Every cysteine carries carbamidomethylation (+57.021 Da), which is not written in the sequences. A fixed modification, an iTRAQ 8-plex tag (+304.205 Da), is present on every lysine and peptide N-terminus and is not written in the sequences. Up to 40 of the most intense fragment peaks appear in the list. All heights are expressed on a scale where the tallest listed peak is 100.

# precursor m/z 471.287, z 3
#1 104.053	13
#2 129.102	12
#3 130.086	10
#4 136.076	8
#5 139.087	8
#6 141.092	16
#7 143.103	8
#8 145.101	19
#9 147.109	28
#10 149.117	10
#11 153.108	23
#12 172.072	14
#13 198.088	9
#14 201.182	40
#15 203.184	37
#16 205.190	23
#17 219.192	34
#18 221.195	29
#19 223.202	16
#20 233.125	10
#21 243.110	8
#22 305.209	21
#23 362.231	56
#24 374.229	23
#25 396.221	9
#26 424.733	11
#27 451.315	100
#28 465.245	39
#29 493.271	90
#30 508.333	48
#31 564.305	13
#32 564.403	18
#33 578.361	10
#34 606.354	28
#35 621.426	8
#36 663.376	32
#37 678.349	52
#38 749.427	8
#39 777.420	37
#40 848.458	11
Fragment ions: 451.315 (y1); 564.403 (y2); 362.231 (b1); 493.271 (b2); 606.354 (b3); 663.376 (b4); 777.420 (b5); 848.458 (b6); 578.361 (a3); 749.427 (a5); 172.072 (int. GN); 104.053 (Imm-M); 305.209 (tag ion)
Proposed peptide: GMLGNAIK
Confidence in the match: 0.99
Competing matches: none in contention
Chemical formula: C48[13C]14H110N16[15N]2O16S | Matched intensity: 44% | Bonds covered: 7 of 7 | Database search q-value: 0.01 | From protein: Glutathione peroxidase (GPx4, C7EXB8) | Taxon: Capra hircus

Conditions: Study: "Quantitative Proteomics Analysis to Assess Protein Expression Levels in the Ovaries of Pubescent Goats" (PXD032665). The material is from Capra hircus. The sample: strain: Anhui white goat; material: ovary; itraq mix: prepubertal and pubertal ovaries. Cleavage enzyme: trypsin. Mass spectrometer: Q Exactive HF.